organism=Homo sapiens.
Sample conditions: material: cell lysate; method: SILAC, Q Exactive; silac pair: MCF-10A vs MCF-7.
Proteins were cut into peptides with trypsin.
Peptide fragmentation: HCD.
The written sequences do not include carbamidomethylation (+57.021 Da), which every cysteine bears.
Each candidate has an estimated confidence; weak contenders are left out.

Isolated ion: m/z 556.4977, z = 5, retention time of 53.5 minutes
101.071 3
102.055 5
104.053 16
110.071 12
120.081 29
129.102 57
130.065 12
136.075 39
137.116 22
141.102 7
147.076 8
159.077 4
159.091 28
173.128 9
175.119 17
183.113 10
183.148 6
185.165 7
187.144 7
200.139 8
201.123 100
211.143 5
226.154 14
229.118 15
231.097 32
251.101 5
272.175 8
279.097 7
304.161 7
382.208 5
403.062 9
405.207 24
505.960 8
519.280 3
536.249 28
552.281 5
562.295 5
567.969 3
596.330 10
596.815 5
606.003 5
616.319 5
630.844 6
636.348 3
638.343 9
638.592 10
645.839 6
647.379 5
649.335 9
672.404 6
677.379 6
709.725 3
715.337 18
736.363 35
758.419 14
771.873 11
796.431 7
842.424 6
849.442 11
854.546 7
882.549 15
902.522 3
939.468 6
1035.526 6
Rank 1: DLYDAGVKRKGTDVPKWISIMTER
Probability correct: 90%
Modified residues: none; Elemental formula: C123H200N34O37S; Theoretical neutral mass: 2777.4534 Da; Precursor error: -0.5 ppm; Intensity explained: 51%
Peak labels: a2 201.123; immonium Y 136.075; y6 736.363; int TE 231.097; immonium W 159.091; y4 536.249; y3 405.207; y1 175.119; immonium M 104.053; b2 229.118; int PK 226.154; y7 849.442; y5 649.335; y2 304.161; y21^3 796.431; int YD 279.097; y10^2 630.844; y8 1035.526; immonium E 102.055; int YD-CO 251.101; int GT 159.077